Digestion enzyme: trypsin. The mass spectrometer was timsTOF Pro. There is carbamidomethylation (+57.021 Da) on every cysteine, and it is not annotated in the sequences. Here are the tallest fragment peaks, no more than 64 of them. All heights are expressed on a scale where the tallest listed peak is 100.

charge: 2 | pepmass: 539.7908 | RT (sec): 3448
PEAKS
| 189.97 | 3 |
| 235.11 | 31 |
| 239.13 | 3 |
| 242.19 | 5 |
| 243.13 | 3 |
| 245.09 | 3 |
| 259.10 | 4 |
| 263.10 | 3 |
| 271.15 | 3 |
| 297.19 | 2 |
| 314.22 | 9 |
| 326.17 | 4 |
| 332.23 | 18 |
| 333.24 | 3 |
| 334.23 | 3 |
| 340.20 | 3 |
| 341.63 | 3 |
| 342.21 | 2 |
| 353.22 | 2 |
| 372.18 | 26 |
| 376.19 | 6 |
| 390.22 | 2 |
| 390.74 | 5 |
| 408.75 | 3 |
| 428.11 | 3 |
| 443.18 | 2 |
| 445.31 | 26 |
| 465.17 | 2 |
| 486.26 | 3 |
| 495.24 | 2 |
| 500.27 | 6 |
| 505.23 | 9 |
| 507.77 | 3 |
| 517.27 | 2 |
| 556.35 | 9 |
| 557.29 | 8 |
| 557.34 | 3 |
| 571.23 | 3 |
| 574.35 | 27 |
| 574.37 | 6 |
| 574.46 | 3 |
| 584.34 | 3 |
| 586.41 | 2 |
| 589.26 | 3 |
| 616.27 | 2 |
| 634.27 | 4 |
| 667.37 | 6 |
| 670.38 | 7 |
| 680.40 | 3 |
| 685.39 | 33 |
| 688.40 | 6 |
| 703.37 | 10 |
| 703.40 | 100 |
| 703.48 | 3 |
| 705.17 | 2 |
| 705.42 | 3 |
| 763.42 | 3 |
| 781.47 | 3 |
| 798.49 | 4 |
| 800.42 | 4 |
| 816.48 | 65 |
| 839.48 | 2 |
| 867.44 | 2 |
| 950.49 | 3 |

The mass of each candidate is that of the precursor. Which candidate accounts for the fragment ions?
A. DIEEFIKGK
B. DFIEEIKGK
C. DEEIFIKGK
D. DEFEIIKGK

Best fit: B
The b and y ions that match come to 3 for A, 10 for B, 3 for C and 3 for D.

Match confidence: 99%
Explained peaks: 235.11 [a2], 242.19 [internal-IK], 243.13 [internal-IE], 263.10 [b2], 314.22 [y3-H2O], 332.23 [y3], 372.18 [internal-IEE], 376.19 [b3], 408.75 [y7++], 445.31 [y4], 500.27 [internal-EEIK], 505.23 [b4], 556.35 [y5-H2O], 574.35 [y5], 616.27 [b5-H2O], 634.27 [b5], 685.39 [y6-H2O], 703.40 [y6], 816.48 [y7]